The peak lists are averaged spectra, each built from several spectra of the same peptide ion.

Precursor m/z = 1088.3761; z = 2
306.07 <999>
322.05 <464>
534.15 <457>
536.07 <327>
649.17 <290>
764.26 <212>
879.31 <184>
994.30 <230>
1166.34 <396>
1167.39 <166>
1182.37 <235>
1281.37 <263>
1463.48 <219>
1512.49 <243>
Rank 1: SSM[Oxidation]DDIDDDGDDDDDLDMR (prob. 0.85); SSMDDIDDDGDDDDDLDM[Oxidation]R (prob. 0.10)
Elemental formula: C80H122N22O45S2
Theoretical neutral mass: 2174.7376 Da
Intensity explained: 83%
Backbone bonds with an ion: 9 of 18
Explained peaks, taking the likeliest candidate: 306.07 y(2) | 322.05 b(3) | 534.15 y(4) | 649.17 y(5) | 764.26 y(6) | 879.31 y(7) | 994.30 y(8) | 1166.34 y(10) | 1167.39 y(10) isotope | 1182.37 b(11) | 1281.37 y(11)

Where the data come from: Source species: Zea mays. Fragmentation mode: HCD. Fragment masses are of low resolution, good to about 0.5 m/z.